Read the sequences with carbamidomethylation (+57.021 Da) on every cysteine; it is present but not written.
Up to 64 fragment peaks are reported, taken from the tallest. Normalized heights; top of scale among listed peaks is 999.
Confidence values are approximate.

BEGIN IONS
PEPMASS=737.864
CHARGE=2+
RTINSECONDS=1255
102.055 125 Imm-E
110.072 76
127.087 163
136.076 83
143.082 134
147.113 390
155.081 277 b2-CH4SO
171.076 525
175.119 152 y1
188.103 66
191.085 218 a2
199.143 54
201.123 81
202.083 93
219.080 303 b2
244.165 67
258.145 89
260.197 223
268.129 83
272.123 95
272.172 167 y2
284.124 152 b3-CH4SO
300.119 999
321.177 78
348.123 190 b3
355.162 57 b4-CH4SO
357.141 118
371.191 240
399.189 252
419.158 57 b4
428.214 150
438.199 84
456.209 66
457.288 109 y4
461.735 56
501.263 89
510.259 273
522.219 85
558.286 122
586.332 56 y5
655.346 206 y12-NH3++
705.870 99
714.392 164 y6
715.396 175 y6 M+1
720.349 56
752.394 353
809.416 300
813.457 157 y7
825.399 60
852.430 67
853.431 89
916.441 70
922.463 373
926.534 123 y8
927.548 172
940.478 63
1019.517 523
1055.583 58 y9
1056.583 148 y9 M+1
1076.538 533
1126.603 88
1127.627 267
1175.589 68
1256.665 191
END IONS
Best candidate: M[+15.9949]AEAELVQEGKPR picked at isotope +1
Posterior probability: 0.25
Alternative assignments: other - 0.75
Measured neutral mass: 1473.713 Da (M+1 peak)

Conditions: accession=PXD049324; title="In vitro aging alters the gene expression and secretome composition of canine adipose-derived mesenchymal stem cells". Source species: Canis lupus familiaris. Sample details: strain: adipose-derived mesenchymal stem cells; material: secretome (conditioned culture medium); health: healthy donor; medium: serum-free DMEM low glucose, 48 h; extract: TCA/deoxycholate protein precipitation, trypsin digest. The sample was digested using trypsin. Instrument | Q Exactive Plus.